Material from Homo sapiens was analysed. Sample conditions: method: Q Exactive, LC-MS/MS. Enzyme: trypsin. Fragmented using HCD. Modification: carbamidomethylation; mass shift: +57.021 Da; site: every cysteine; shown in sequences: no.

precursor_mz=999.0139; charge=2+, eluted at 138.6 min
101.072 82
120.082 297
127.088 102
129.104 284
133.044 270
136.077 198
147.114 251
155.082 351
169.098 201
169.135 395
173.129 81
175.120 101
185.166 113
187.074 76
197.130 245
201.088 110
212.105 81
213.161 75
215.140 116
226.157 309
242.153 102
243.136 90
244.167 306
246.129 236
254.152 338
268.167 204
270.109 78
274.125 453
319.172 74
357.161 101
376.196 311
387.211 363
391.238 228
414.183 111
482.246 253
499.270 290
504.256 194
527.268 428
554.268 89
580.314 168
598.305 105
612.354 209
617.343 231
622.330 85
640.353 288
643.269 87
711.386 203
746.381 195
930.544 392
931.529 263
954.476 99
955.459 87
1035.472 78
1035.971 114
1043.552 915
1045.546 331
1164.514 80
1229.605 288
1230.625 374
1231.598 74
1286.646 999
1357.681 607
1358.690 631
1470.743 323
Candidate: GPVCLLAGGEPTVQ(deam)LQGSGR
Match probability: 0.99
PTMs: deamidation on Q14
Theoretical neutral mass: 1996.0048 Da
Cleavages seen: 14 of 19
Protein match: Glycerate kinase (GLYCTK, Q8IVS8)
Peak identities:
101.072 82 imm Q
120.082 297 ?
127.088 102 a(2)
129.104 284 ?
133.044 270 imm C(cam)
136.077 198 ?
147.114 251 ?
155.082 351 b(2)
169.098 201 ?
169.135 395 int PV-28
173.129 81 ?
175.120 101 y(1)
185.166 113 ?
187.074 76 int GE
197.130 245 int PV
201.088 110 ?
212.105 81 ?
213.161 75 ?
215.140 116 int Q(deam)L-28
226.157 309 a(3)
242.153 102 int LQ
243.136 90 int Q(deam)L
244.167 306 ?
246.129 236 int CL-28
254.152 338 b(3)
268.167 204 ?
270.109 78 ?
274.125 453 int CL
319.172 74 y(3)
357.161 101 int PVC
376.196 311 y(4)
387.211 363 int CLL
391.238 228 ?
414.183 111 b(4)
482.246 253 ?
499.270 290 a(5)
504.256 194 y(5)
527.268 428 b(5)
554.268 89 ?
580.314 168 ?
598.305 105 ?
612.354 209 a(6)
617.343 231 y(6)
622.330 85 ?
640.353 288 b(6)
643.269 87 ?
711.386 203 b(7)
746.381 195 y(7)
930.544 392 ?
931.529 263 ?
954.476 99 b(10)
955.459 87 ?
1035.472 78 ?
1035.971 114 ?
1043.552 915 y(10)
1045.546 331 ?
1164.514 80 ?
1229.605 288 y(12)
1230.625 374 ?
1231.598 74 ?
1286.646 999 y(13)
1357.681 607 y(14)
1358.690 631 y(14) iso1
1470.743 323 ?